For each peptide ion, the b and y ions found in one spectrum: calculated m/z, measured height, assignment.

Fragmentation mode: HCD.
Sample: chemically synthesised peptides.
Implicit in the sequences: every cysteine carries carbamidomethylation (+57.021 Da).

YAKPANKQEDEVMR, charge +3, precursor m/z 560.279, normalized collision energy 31
175.1190/5 <y1>
235.1077/8 <b2>
306.1594/2 <y2>
363.2027/3 <b3>
387.2189/1 <b7^2>
405.2278/3 <y3>
451.2481/3 <b8^2>
453.7029/2 <y7^2>
515.7695/1 <b9^2>
517.7504/4 <y8^2>
531.2925/1 <b5>
534.2704/7 <y4>
573.2829/2 <b10^2>
574.7719/5 <y9^2>
610.2904/5 <y10^2>
637.8042/1 <b11^2>
645.3355/2 <b6>
649.2974/8 <y5>
658.8168/100 <y11^2>
722.8643/17 <y12^2>
758.3828/6 <y13^2>
773.4304/4 <b7>
778.3400/14 <y6>
906.3986/9 <y7>
1034.4935/2 <y8>
1148.5365/1 <y9>
1316.6263/1 <y11>

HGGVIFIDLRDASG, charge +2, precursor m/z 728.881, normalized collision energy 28
163.0713/2 <y2>
195.0876/64 <b2>
252.1091/18 <b3>
351.1775/77 <b4>
464.2616/45 <b5>
505.2365/5 <y5>
554.8167/5 <b10^2>
611.3300/19 <b6>
612.3302/16 <b11^2>
618.3206/100 <y6>
647.8488/12 <b12^2>
691.3647/13 <b13^2>
724.4141/13 <b7>
733.3475/22 <y7>
839.4410/42 <b8>
846.4316/20 <y8>
993.5000/62 <y9>
1106.5841/58 <y10>
1205.6525/10 <y11>
1262.6740/47 <y12>
1319.6954/59 <y13>

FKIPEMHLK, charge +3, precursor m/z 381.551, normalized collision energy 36
147.1128/68 <y1>
199.1315/7 <y3^2>
260.1969/52 <y2>
264.6518/6 <y4^2>
276.1707/69 <b2>
377.6995/88 <y6^2>
389.2547/63 <b3>
397.2558/79 <y3>
528.2963/81 <y4>
657.3389/71 <y5>
754.3916/100 <y6>

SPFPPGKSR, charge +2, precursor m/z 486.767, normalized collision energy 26
175.1190/18 <y1>
185.0921/23 <b2>
321.1901/72 <y6^2>
332.1605/29 <b3>
394.7243/36 <y7^2>
443.2507/8 <y8^2>
447.2674/4 <y4>
544.3202/33 <y5>
641.3729/100 <y6>
788.4413/27 <y7>

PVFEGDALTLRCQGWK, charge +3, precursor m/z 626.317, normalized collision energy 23
147.1128/6 <y1>
197.1284/29 <b2>
344.1969/4 <b3>
473.2395/3 <b4>
616.8320/7 <y10^2>
645.2878/2 <b6>
702.8563/14 <y12^2>
744.3692/10 <b13^2>
767.3776/16 <y13^2>
840.9117/100 <y14^2>
890.4460/16 <y15^2>

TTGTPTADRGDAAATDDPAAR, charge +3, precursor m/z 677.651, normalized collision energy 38
175.1190/10 <y1>
203.1026/2 <b2>
246.1561/1 <y2>
260.1241/4 <b3>
414.2459/100 <y4>
529.2729/9 <y5>
608.2836/4 <b13^2>
644.2998/4 <y6>
701.3213/2 <y14^2>
745.3363/3 <b8>
745.3475/3 <y7>
751.8395/4 <b16^2>
816.3846/2 <y8>
887.4218/5 <y9>

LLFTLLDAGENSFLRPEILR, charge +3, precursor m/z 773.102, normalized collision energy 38
175.1190/28 <y1>
227.1754/44 <b2>
288.2030/3 <y2>
374.2438/5 <b3>
401.2871/12 <y3>
448.7874/1 <y7^2>
475.2915/8 <b4>
522.3217/2 <y8^2>
565.8376/5 <y9^2>
588.3755/1 <b5>
622.8591/17 <y10^2>
627.3824/22 <y5>
687.3804/3 <y11^2>
715.8912/22 <y12^2>
751.4097/100 <y13^2>
783.4835/1 <y6>
808.9232/64 <y14^2>
865.4652/65 <y15^2>
922.0073/32 <y16^2>
972.5311/34 <y17^2>
1046.0653/30 <y18^2>
1102.6073/3 <y19^2>

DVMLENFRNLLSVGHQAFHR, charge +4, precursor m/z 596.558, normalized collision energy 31
175.1190/29 <y1>
215.1026/48 <b2>
312.1779/4 <y2>
346.1431/9 <b3>
398.2041/28 <y6^2>
426.7148/22 <y7^2>
459.2463/8 <y3>
476.2490/10 <y8^2>
519.7650/16 <y9^2>
530.2834/24 <y4>
576.3071/7 <y10^2>
599.3203/10 <y15^3>
642.3281/44 <b17^3>
642.3345/44 <y16^3>
658.3420/40 <y5>
680.0292/73 <y17^3>
723.7094/100 <y18^3>
795.4009/14 <y6>
852.4224/26 <y7>
951.4908/7 <y8>
962.9885/14 <b17^2>
962.9981/14 <y16^2>
1038.5228/12 <y9>